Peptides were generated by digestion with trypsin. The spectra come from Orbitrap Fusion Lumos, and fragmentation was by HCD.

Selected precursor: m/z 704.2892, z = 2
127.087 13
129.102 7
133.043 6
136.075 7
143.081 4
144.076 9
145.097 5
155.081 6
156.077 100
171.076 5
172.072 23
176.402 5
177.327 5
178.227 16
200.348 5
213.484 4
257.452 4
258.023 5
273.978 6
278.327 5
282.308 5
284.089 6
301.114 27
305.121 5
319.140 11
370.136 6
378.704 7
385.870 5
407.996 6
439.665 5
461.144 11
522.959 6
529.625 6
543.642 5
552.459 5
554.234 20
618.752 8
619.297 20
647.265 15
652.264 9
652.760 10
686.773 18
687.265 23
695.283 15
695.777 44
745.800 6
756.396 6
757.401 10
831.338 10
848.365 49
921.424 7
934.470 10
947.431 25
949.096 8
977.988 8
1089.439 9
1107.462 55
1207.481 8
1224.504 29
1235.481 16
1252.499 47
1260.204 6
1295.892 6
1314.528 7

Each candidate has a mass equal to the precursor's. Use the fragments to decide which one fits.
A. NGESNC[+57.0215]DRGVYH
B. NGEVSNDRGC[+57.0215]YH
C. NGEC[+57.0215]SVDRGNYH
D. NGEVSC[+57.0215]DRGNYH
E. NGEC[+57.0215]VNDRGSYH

E. The counts of b and y ions that match are 10 for A, 10 for B, 12 for C, 10 for D and 14 for E.

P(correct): 99%
Annotation: 133.04 [immonium C(cam)] | 136.08 [immonium Y] | 144.08 [a2] | 156.08 [y1] | 172.07 [b2] | 284.09 [b3-NH3] | 301.11 [b3] | 319.14 [y2] | 461.14 [b4] | 554.23 [y9++] | 618.75 [y10++] | 619.30 [y5] | 647.27 [y11++] | 695.28 [precursor-H2O++] | 695.78 [precursor-NH3++] | 831.34 [y7-NH3] | 848.37 [y7] | 947.43 [y8] | 1089.44 [b10] | 1107.46 [y9] | 1224.50 [a11] | 1235.48 [b11-NH3] | 1252.50 [b11]